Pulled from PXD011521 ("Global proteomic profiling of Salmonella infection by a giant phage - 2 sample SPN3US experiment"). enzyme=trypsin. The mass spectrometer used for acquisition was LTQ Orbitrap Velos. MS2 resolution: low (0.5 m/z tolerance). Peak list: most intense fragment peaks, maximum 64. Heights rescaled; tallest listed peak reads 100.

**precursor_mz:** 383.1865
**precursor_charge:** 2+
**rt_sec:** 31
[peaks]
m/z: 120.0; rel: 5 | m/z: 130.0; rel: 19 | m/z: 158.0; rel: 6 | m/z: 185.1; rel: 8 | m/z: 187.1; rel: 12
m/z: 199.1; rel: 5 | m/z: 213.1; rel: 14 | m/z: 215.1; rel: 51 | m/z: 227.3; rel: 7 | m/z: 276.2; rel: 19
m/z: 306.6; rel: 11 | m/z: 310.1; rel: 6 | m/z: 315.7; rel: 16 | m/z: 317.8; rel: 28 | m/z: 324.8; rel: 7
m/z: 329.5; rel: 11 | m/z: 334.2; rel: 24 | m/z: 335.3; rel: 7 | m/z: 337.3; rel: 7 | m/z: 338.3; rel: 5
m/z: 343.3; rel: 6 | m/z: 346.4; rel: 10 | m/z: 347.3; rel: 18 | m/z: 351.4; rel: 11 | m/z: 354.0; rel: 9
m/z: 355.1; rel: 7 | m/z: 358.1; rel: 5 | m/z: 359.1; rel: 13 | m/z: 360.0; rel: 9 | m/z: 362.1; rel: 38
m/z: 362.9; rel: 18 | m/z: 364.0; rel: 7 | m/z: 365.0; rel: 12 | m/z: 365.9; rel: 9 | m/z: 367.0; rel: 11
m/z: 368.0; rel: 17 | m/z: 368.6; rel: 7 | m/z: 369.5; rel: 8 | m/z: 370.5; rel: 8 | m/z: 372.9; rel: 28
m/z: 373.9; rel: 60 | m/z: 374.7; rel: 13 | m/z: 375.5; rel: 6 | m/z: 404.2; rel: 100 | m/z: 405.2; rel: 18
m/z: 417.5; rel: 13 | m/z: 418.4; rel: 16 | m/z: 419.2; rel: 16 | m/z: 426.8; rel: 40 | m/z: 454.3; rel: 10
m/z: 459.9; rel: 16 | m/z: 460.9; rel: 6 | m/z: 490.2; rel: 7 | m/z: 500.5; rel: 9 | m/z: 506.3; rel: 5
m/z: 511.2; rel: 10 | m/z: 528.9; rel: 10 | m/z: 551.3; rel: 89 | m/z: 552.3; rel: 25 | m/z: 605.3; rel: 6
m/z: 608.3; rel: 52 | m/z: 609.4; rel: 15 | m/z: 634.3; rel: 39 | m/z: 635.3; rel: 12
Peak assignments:
m/z 404.2: y(4)
m/z 551.3: y(5)
m/z 373.9: p-H2O 2+
m/z 608.3: y(6)
m/z 215.1: b(2)
m/z 362.1: b(3)
m/z 552.3: y(5) iso1
m/z 334.2: a(3)
m/z 276.2: y(2)
m/z 130.0: a(1)
m/z 347.3: y(3)
m/z 405.2: y(4) iso1
m/z 609.4: y(6) iso1
m/z 187.1: a(2)
m/z 490.2: b(5)
m/z 158.0: b(1)
m/z 120.0: immonium F
Possible sequences:
- [+26.0157]-MGFGATR 85%
- something else 15%
PTMs: an acetaldehyde adduct on the N-terminus | Calculated mass: 764.3639 Da | Share of listed intensity explained: 50% | Backbone bonds with an ion: 5 of 6 | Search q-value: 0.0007 | Stretches of unproven order: T6-R7